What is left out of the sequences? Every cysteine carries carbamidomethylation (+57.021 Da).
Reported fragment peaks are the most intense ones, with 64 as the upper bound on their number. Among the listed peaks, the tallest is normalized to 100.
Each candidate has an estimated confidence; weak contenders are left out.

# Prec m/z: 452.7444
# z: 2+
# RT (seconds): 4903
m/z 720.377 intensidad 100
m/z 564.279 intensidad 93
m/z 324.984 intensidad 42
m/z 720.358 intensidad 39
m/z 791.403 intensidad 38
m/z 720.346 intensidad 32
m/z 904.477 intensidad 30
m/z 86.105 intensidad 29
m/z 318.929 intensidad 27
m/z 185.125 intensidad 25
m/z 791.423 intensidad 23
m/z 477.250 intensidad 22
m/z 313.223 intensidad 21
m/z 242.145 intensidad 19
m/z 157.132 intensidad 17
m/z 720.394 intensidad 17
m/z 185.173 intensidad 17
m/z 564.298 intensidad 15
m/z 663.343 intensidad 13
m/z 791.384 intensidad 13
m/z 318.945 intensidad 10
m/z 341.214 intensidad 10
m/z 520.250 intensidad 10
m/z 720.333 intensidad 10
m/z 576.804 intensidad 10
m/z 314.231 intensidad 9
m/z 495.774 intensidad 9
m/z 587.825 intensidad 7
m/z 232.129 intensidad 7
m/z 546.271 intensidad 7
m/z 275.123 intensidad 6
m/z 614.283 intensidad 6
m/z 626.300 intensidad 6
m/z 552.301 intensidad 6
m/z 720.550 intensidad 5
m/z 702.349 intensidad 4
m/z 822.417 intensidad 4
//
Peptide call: LAGVSSSQR [0.99]
Mass error: -3.5 ppm
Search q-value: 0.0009
Organism: Helicobacter pylori
Stretches of unproven order: S6-R9
Fragment matches: 564.279 [y5], 720.358 [y7], 791.403 [y8], 904.477 [prec], 185.125 [b2], 477.250 [y4], 313.223 [a4], 242.145 [b3], 157.132 [a2], 663.343 [y6], 341.214 [b4], 314.231 [a4 isotope], 546.271 [y5-H2O], 702.349 [y7-H2O]

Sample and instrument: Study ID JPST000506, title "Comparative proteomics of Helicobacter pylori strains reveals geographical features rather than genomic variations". Sample details: organism: Helicobacter pylori. Peptides were produced with trypsin as the protease.